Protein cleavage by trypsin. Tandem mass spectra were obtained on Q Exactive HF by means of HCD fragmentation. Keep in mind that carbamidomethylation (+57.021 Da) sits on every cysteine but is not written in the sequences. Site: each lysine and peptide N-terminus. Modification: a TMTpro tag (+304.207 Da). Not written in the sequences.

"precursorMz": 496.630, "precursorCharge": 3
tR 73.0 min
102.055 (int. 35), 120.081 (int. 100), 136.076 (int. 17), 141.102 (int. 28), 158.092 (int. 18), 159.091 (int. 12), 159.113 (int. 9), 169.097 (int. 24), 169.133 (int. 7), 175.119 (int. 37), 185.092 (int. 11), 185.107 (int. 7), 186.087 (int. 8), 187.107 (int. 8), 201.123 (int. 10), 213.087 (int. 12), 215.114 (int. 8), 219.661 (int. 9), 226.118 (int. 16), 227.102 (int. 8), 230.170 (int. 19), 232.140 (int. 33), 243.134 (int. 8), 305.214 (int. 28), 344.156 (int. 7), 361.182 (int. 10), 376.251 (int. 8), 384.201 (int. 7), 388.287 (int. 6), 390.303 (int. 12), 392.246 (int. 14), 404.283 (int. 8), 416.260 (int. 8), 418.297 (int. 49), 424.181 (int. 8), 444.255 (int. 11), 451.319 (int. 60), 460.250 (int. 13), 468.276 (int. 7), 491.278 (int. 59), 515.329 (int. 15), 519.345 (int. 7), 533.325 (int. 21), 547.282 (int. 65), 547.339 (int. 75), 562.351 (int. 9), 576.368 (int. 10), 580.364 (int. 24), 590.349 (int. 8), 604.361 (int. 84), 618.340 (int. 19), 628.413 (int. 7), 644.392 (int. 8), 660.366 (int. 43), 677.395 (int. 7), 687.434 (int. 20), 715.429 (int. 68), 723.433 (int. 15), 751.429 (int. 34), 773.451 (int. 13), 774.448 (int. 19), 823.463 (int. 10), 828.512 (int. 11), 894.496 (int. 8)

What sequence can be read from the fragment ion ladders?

The precursor at m/z 496.630, charge 3+, has a neutral mass of 1486.868 Da.

Beginning at water plus a proton (19.018), read the y ions from the C-terminus:
y1 175.119: +156.101 = R
y2 232.140: +57.021 = G
y3 361.182: +129.042 = E
y4 460.250: +99.068 = V
y5 547.282: +87.032 = S
y6 660.366: +113.084 = L/I
y7 773.451: +113.085 = L/I
From the last y ion up to MH+: 714.42 = residues not identified by this step

The b ladder begins at 1.007 (a proton) and is read from the N-terminus:
b1 418.297: +417.290 = L/I with the terminal +304.21
b2 547.339: +129.042 = E
b3 644.392: +97.053 = P
b4 715.429: +71.037 = A
b5 828.512: +113.083 = L/I

Peptide: LEPAILSVEGR | calculated mass: 1486.868 Da. The steps do not tell L from I, so the letters chosen there are not shown by the ladders.

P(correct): 99%
Assignments: 175.12 is y1, 232.14 is y2, 361.18 is y3, 460.25 is y4, 547.28 is y5, 660.37 is y6, 773.45 is y7, 418.30 is b1, 547.34 is b2, 644.39 is b3, 715.43 is b4, 828.51 is b5, 158.09 is y1-17, 215.11 is y2-17, 344.16 is y3-17, 390.30 is a1, 519.35 is a2, 687.43 is a4, 102.06 is imm(E), 305.21 is whole tag